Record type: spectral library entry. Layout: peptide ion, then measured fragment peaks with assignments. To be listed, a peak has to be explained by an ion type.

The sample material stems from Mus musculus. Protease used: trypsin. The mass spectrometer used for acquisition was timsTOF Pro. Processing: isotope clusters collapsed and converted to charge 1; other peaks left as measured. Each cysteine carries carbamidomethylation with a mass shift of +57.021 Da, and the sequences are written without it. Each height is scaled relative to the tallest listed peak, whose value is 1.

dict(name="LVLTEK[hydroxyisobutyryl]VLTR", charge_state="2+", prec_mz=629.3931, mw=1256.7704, masses=[258.156,276.163,326.240,389.250,416.249,427.289,457.768,488.317,702.448,752.455,770.467,813.479,831.492,932.541,964.616,982.628,1045.625,1144.689,1257.776], heights=[0.02,0.06,0.11,0.04,0.02,0.04,0.04,0.07,0.18,0.03,0.03,0.02,0.21,0.52,0.03,0.02,1.00,0.02,0.84], annotation=["y2-H2O+","y2+","b3+","y3+","y6++","b4+","y7-H2O++","y4+","y5+","b6-H2O+","b6+","y6-H2O+","y6+","y7+","b8-H2O+","b8+","y8+","y9+","prec+"])
Confidence: probable

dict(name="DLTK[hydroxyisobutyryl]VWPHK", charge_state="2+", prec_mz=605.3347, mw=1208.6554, masses=[330.163,381.225,526.284,544.296,567.304,625.351,643.366,666.376,811.434,880.507,981.553,1063.564,1094.631,1209.666], heights=[0.01,0.04,0.02,0.03,0.11,0.01,0.04,0.05,0.01,0.03,0.15,0.02,0.03,1.00], annotation=["b3+","y3+","b4-H2O+","b4+","y4+","b5-H2O+","b5+","y5+","b6-H2O+","y6+","y7+","b8+","y8+","prec+"])
Confidence: probable